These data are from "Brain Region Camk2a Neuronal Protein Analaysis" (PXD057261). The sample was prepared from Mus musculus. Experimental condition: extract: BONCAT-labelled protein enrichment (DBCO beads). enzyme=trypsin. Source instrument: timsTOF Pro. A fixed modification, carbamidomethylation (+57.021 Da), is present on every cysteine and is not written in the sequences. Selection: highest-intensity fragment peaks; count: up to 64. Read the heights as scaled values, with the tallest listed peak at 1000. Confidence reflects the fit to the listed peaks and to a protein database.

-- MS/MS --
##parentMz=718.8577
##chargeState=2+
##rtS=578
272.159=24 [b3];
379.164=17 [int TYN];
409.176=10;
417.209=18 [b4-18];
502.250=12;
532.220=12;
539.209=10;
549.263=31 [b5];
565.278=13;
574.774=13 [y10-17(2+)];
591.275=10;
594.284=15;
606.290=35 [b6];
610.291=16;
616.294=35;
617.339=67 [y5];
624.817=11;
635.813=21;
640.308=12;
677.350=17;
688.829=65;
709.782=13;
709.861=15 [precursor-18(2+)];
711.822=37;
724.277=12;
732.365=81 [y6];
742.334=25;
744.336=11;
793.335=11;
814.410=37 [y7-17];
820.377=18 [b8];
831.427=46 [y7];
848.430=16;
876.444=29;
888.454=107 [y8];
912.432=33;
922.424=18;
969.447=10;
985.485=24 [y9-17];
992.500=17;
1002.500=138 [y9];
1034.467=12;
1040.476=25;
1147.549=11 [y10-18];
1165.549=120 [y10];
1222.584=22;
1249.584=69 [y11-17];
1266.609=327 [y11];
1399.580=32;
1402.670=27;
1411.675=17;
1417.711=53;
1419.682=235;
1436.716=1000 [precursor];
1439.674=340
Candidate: AVTYNGVDNNKNK
Assignment confidence: 0.99
PTMs: none; Elemental formula: C60H97N19O22; Calculated mass: 1435.7056 Da; Precursor mass error: -3.3 ppm; Cleavages seen: 7 of 12; Source protein: Septin-7 (Septin7, O55131); Protein positions: 315-327; Taxon: Mus musculus